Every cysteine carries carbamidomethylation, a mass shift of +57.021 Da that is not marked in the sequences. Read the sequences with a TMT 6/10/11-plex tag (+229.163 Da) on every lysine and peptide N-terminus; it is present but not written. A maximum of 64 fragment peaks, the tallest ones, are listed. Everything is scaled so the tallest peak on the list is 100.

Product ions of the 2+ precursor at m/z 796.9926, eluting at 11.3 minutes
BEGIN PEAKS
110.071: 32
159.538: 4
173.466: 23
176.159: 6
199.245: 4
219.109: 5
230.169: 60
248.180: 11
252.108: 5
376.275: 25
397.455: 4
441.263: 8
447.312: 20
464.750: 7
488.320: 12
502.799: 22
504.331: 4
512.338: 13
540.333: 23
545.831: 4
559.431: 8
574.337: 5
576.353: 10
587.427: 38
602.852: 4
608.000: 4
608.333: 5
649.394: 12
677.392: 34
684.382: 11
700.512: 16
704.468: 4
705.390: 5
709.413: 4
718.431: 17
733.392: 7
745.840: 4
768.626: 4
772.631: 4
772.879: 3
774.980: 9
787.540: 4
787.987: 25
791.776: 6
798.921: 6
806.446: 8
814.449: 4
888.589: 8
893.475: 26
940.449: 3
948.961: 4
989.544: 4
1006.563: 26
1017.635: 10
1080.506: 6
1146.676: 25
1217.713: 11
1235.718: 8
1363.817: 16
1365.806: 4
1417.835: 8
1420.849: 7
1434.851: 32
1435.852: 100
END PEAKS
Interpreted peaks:
376.28	y_1
447.31	y_2
576.35	y_3
705.39	y_4
806.45	y_5
893.48	y_6
1006.56	y_7
587.43	b_1
700.51	b_2
787.54	b_3
888.59	b_4
1017.64	b_5
1146.68	b_6
1217.71	b_7
989.54	y_7-NH3
559.43	a_1
787.99	precursor-H2O++
230.17	cleaved tag
Top hit: KISTEEAK 0.99
PTMs: only the fixed ones | Backbone bonds with an ion: 7 of 7 | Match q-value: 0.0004 | Taxon: Chaetomium thermophilum | Neutral mass: 1591.971 Da | Residues the ladder does not order: none

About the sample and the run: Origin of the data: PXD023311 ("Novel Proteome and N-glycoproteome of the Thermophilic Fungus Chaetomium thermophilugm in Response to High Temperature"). Sample organism: Thermochaetoides thermophila. Sample details: strain: CGMCC 3.17990; material: mycelium; medium: CCM medium; time: 3 days growth; temperature: 30, 50 and 55 °C mixed in one TMT set; fraction: 2. Protein digestion was performed with trypsin. The peptide ions were fragmented by HCD; the mass spectrometer was Q Exactive Plus.